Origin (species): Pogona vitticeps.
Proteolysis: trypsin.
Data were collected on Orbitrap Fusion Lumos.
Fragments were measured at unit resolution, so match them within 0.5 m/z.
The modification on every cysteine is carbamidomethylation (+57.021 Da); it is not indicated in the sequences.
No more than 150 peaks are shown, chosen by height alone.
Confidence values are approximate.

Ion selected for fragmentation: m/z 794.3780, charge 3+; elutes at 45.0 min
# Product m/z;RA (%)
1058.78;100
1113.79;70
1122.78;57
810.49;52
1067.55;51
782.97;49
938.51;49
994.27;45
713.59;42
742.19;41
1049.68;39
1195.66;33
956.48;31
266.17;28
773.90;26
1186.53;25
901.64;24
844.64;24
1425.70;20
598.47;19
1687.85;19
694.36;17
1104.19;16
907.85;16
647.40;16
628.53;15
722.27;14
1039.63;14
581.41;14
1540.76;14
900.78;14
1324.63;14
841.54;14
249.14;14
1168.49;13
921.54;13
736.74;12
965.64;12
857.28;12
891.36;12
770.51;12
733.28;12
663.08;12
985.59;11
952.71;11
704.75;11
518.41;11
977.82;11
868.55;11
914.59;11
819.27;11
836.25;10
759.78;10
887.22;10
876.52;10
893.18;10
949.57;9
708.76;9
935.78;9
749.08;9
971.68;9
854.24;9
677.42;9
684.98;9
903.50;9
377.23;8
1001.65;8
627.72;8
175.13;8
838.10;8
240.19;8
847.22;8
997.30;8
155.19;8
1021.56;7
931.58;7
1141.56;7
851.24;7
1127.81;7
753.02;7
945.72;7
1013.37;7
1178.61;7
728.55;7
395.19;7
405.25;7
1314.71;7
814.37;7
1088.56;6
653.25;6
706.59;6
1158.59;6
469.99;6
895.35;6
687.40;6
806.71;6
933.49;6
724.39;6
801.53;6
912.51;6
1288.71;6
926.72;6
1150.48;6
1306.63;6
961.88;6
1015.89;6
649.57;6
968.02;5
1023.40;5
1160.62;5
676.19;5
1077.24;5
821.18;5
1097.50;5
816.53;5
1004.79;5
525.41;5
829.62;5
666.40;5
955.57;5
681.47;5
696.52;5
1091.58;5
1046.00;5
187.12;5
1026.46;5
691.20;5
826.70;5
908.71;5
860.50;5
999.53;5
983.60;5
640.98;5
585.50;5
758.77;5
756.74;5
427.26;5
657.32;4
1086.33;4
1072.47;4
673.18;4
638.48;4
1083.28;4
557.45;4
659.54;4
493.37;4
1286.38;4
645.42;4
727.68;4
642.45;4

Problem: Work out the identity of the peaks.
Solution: 175.13 y1+ +R | 405.25 y3+ +TE | 518.41 y4+ +I | 647.40 y5+ +E | 810.49 y6+ +Y | 938.51 y7+ +K | 1067.55 y8+ +E | 1195.66 y9+ +K | 598.47 y9++ | 1324.63 y10+ +E | 713.59 y11++ +T | 1540.76 y12+ +D | 1687.85 y13+ +F | 844.64 y13++ | 965.64 y15++ +EI | 994.27 y16++ +G | 1058.78 y17++ +E | 1122.78 y18++ +Q | 749.08 y18+++ | 266.17 b2+ +HQ | 395.19 b3+ +E | 581.41 b5+ +GE | 694.36 b6+ +I | 841.54 b7+ +F | 956.48 b8+ +D | 1186.53 b10+ +TE | 1314.71 b11+ +K | 722.27 b12++ +E | 1039.63 b17++ | 1104.19 b18++ +E | 921.54 y7-NH3+ | 1113.79 y18-H2O++ | 249.14 b2-NH3+ | 377.23 b3-H2O+ | 1168.49 b10-H2O+ | 663.08 y10++ or y16+++ | 1425.70 y11+ or b12-H2O+

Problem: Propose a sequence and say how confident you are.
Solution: HQEGEIFDTEKEKYEITER
ID confidence: high, 99%

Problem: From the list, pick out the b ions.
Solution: b2, b3, b5, b6, b7, b8, b10, b11, b12, b17 and b18.

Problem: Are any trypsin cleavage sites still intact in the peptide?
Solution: 2; cleavage was missed after K11 and K13.

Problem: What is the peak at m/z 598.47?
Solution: Identity of m/z 598.47: y9++ - the last 9 residues (KEKYEITER), charge 2+.

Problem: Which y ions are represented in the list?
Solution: y1, y3, y4, y5, y6, y7, y8, y9, y10, y11, y12, y13, y15, y16, y17 and y18.